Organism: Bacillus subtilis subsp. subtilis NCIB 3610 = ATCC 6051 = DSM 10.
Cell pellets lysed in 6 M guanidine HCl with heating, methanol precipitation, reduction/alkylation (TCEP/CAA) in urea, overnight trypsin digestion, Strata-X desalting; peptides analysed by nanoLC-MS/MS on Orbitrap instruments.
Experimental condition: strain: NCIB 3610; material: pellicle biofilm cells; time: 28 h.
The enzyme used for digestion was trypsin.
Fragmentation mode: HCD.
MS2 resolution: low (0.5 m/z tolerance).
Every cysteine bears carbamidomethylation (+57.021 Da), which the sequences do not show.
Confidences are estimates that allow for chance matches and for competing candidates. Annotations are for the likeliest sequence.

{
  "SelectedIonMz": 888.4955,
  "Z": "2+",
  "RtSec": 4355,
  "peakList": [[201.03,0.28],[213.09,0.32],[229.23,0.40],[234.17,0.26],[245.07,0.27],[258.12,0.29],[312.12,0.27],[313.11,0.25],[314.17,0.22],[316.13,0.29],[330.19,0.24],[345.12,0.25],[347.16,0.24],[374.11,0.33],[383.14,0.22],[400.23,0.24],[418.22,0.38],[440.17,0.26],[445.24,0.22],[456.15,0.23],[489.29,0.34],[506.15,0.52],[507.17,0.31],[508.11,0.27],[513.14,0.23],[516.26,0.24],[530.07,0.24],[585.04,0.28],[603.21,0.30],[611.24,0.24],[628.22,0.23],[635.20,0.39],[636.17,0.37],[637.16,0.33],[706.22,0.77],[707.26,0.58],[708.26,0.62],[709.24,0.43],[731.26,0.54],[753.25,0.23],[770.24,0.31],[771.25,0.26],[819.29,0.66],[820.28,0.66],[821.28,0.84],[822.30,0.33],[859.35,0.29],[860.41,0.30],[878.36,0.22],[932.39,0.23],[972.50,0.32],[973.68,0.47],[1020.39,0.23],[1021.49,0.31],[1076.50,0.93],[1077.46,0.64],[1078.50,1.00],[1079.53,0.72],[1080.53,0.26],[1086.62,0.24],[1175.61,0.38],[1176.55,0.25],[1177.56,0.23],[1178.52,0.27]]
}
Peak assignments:
234.17,y2
347.16,y3
418.22,y4
489.29,y5
731.26,y7
859.35,y8
972.50,y9
229.23,b2
330.19,y3-NH3
400.23,y4-H2O
201.03,a2
Plausible peptides:
  LDVSFEILQEIAALSK: 90%
Modifications: none; Elemental formula: C81H134N18O26; Mass error: +2.7 ppm; Matched intensity: 15%; Backbone bonds with an ion: 8 of 15; Organism: Bacillus subtilis; Measured neutral mass: 1774.976 Da; Residues the ladder does not order: L1-D2, V3-I7, E10-I11, S15-K16